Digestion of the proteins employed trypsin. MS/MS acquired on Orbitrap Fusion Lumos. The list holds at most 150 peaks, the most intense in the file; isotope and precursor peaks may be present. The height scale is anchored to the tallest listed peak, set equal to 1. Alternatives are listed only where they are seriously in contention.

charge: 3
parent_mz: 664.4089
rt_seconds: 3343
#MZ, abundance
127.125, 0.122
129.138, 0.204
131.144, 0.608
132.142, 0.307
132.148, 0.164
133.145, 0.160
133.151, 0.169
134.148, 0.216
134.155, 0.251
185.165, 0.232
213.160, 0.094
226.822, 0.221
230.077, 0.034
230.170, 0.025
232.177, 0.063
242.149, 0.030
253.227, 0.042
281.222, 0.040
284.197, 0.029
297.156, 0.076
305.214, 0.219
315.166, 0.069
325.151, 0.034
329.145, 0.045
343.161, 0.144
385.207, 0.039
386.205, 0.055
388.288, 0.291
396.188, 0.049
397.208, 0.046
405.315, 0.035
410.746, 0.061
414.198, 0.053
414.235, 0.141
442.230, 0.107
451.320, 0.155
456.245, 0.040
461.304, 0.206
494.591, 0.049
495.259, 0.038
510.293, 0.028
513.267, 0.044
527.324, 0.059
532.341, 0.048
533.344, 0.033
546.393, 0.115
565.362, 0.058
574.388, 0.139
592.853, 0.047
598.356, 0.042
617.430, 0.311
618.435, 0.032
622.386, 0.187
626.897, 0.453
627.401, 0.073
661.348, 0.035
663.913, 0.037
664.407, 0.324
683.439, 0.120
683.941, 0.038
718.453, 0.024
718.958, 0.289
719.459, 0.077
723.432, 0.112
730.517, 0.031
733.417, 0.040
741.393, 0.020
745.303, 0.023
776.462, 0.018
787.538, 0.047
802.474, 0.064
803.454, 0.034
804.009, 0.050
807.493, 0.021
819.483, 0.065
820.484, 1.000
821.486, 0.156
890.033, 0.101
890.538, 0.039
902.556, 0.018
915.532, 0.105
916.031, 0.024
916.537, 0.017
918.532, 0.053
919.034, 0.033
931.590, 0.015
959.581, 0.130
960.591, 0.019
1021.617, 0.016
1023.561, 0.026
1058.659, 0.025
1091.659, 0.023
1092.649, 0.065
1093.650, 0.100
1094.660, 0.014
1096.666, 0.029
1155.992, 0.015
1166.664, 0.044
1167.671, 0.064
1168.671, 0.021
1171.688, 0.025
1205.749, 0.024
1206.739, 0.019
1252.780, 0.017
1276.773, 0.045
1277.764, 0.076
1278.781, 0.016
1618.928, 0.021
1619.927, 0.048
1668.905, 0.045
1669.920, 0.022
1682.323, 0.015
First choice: IVGDGIAIK(tmtpro)PTGNK(tmtpro) (99%)
Molecular formula: C77[13C]14H157N19[15N]4O25 | Explained intensity: 68% | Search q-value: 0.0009 | Order taken from the database: I1-V2, G3-D4
Fragment ions: 127.125: reporter ion; 129.138: reporter ion; 131.144: reporter ion; 132.142: reporter ion; 132.148: reporter ion; 133.145: reporter ion; 133.151: reporter ion; 134.148: reporter ion; 134.155: reporter ion; 185.165: a2; 213.160: b2; 230.077: internal GDG; 242.149: internal GIA; 305.214: tag ion; 329.145: internal VGDG; 343.161: internal GDGI; 385.207: b4; 410.746: y5 2+; 414.235: a5; 442.230: b5; 451.320: y1; 546.393: internal IK(tmtpro); 565.362: y2; 617.430: internal AIK(tmtpro); 618.435: internal AIK(tmtpro) iso1; 622.386: y3; 626.897: y6 2+; 627.401: y6 2+ iso1; 664.407: precursor 3+; 683.439: y7 2+; 683.941: y7 2+ iso1; 718.958: y8 2+; 719.459: y8 2+ iso1; 723.432: y4; 730.517: internal IAIK(tmtpro); 802.474: y5-H2O; 803.454: y5-NH3; 804.009: y10 2+; 820.484: y5; 821.486: y5 iso1; 890.033: y12 2+; 890.538: y12 2+ iso1; 1252.780: y6